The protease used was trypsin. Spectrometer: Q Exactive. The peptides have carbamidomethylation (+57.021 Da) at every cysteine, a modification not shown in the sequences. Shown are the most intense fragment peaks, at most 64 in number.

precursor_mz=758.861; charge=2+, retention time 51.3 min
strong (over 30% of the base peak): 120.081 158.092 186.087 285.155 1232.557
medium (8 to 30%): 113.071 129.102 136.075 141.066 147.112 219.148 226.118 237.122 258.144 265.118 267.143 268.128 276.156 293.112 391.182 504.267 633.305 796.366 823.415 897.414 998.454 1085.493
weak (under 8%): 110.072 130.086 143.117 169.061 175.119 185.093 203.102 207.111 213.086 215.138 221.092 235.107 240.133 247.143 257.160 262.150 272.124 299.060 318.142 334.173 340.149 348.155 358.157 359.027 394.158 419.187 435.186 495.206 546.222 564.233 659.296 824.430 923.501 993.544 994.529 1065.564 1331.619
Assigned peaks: b2 (186.087), a2 (158.092), b3 (285.155), Imm-F (120.081), y10 (1232.557), Imm-Y (136.075), y9 (1085.493), b3-NH3 (268.128), y5 (633.305), y4 (504.267), y2 (276.156), y7 (897.414), y3 (391.182), y2-H2O (258.144), y6 (796.366), VF-CO internal (219.148), y1-H2O (129.102), YE internal (293.112), y8 (998.454), b3-H2O (267.143), y1 (147.112), TY internal (265.118), TY-CO internal (237.122), a3 (257.160), y1-NH3 (130.086), TT internal (203.102), ELD internal (358.157), TYE internal (394.158), TT-H2O internal (185.093), TTYE internal (495.206), VFS internal (334.173), FS internal (235.107), b2-NH3 (169.061), y11 (1331.619), VF internal (247.143), FS-CO internal (207.111), ELD-H2O internal (340.149)
Peptide candidates:
1. NAVFSTTYELDEK 99%
Protein: 4-hydroxybutyryl-CoA dehydratase/vinylacetyl-CoA-Delta-isomerase (HMPREF9195_01869, A0AA87NQI7) | Protein positions: 111-123 | Cleavage: one end was not made by the enzyme | Order taken from the database: N1-A2